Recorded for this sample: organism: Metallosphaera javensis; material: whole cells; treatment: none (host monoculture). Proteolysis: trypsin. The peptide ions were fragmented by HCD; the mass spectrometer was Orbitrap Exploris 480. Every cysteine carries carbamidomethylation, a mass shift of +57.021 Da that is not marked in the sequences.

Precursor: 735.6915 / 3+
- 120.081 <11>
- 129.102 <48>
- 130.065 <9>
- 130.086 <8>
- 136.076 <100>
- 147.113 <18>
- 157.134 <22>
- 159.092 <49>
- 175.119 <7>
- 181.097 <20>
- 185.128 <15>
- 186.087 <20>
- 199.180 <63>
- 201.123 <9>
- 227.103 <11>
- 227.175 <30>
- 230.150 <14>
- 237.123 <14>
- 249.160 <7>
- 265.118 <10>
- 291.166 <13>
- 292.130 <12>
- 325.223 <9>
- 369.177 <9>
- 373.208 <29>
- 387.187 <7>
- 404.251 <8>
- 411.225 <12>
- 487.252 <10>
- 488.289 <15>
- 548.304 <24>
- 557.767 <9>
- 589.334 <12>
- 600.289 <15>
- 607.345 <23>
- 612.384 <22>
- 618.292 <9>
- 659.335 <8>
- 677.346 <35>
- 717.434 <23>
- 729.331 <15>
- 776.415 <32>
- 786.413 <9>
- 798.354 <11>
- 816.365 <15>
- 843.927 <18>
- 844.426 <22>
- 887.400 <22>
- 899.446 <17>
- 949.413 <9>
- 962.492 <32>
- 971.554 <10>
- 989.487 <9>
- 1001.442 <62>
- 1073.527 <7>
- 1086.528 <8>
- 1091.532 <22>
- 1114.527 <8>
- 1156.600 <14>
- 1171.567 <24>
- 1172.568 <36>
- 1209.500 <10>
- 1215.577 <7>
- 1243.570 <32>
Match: RAWADESANIEWVEGSLGSK (confidence 99%)
Modifications: none
Calculated monoisotopic mass: 2204.0498 Da
Error: +1.3 ppm
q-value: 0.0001
Measured neutral mass: 2204.053 Da
What each peak is: 147.113 [y(1)] | 291.166 [y(3)] | 404.251 [y(4)] | 548.304 [y(6)] | 677.346 [y(7)] | 776.415 [y(8)] | 962.492 [y(9)] | 1091.532 [y(10)] | 600.289 [b(5)] | 729.331 [b(6)] | 816.365 [b(7)] | 887.400 [b(8)] | 1001.442 [b(9)] | 1114.527 [b(10)] | 557.767 [b(10)++] | 1243.570 [b(11)] | 129.102 [y(1)-H2O] | 130.086 [y(1)-NH3] | 659.335 [y(7)-H2O] | 1073.527 [y(10)-H2O] | 798.354 [b(7)-H2O] | 1086.528 [a(10)] | 1215.577 [a(11)] | 387.187 [internal-EGSL] | 159.092 [imm(W)]